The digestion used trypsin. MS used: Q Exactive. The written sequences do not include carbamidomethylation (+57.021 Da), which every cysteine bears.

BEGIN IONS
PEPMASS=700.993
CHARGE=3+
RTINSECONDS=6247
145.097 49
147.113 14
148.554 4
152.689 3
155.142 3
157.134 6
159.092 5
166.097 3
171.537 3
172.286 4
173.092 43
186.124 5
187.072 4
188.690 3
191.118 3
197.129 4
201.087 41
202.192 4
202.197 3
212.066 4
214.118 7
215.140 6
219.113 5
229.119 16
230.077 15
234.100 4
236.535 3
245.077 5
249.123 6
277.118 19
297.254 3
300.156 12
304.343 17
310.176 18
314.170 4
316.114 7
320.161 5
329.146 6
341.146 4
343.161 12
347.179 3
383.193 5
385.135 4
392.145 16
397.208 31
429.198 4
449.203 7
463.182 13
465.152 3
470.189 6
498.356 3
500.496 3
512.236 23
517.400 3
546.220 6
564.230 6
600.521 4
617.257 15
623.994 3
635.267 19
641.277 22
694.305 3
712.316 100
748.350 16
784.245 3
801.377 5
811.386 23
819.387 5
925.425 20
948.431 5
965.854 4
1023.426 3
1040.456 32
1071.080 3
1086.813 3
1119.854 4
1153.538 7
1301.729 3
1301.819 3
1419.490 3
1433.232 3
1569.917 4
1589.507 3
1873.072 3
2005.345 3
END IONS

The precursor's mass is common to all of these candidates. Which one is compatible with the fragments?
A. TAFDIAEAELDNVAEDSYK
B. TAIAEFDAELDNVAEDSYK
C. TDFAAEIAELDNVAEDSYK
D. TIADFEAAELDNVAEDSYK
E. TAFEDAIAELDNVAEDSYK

Best fit: E
Ion matches (b and y): 15 for A, 14 for B, 14 for C, 14 for D and 18 for E.

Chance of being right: 0.99
Peak labels:
145.097: a2+
147.113: y1+
173.092: b2+
186.124: int(NV-CO)
187.072: int(DA)
191.118: int(AF-CO)
201.087: int(AE)
214.118: int(NV)
219.113: int(AF)
229.119: int(LD)
230.077: int(DN)
245.077: int(ED)
249.123: int(FE-CO)
277.118: int(FE)
300.156: int(DAI)
310.176: y2+
314.170: int(IAE)
316.114: int(EDA)
320.161: b3+
329.146: int(DNV)
343.161: int(LDN)
392.145: int(FED)
397.208: y3+
429.198: int(EDAI)
449.203: b4+
463.182: int(AFED)
512.236: y4+
546.220: b5-H2O+
564.230: b5+
617.257: b6-H2O+
635.267: b6+
641.277: y5+
694.305: y6-H2O+
712.316: y6+
748.350: b7+
801.377: b8-H2O+
811.386: y7+
819.387: b8+
925.425: y8+
948.431: b9+
1023.426: y9-NH3+
1040.456: y9+
1153.538: y10+